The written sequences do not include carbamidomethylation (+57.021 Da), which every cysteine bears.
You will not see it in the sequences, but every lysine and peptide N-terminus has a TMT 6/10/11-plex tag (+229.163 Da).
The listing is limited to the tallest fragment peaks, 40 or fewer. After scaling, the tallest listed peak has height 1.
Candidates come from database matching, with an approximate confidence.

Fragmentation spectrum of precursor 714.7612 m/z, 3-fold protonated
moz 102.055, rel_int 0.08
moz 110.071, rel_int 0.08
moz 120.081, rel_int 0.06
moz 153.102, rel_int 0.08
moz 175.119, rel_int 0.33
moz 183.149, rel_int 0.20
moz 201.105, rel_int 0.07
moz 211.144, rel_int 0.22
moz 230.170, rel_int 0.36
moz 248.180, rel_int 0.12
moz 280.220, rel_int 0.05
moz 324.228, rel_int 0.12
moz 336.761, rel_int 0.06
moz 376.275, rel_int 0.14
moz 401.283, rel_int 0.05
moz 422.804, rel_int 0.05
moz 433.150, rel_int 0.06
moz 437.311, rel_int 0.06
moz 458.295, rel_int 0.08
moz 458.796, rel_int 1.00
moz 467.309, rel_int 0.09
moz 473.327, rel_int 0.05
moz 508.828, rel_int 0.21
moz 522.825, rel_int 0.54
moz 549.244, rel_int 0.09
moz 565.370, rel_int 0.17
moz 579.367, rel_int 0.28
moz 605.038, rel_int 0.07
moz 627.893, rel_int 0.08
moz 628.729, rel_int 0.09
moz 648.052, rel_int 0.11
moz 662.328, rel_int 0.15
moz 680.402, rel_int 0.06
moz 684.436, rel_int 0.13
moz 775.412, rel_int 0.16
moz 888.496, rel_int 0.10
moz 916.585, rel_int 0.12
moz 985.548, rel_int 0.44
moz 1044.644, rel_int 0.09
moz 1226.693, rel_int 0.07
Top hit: KLTDQLPLIIVCDR
Conf.: secure, 99%
Matched intensity: 73% | Backbone bonds with an ion: 9 of 13 | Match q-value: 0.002 | Precursor neutral mass: 2141.262 Da
Peak assignments:
| m/z | ion |
|---|---|
| 175.119 | y_1 |
| 549.244 | y_4 |
| 662.328 | y_5 |
| 775.412 | y_6 |
| 888.496 | y_7 |
| 985.548 | y_8 |
| 1226.693 | y_10 |
| 401.283 | b_3²⁺ |
| 916.585 | b_4 |
| 458.796 | b_4²⁺ |
| 1044.644 | b_5 |
| 522.825 | b_5²⁺ |
| 579.367 | b_6²⁺ |
| 627.893 | b_7²⁺ |
| 684.436 | b_8²⁺ |
| 433.150 | y_3-NH3 |
| 183.149 | internal LP-CO |
| 211.144 | internal LP |
| 324.228 | internal LPL |
| 437.311 | internal LPLI |
| 230.170 | whole tag |

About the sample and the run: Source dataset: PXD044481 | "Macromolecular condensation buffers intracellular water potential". Origin (species): Mus musculus. Sample details: material: primary lung fibroblasts; tmt channels: control, hypoosmotic, hyperosmotic, low temperature, high temperature (duplicates) mixed in one run. Peptides were produced with trypsin as the protease. For these measurements the instrument was Q Exactive and fragmentation was done by HCD.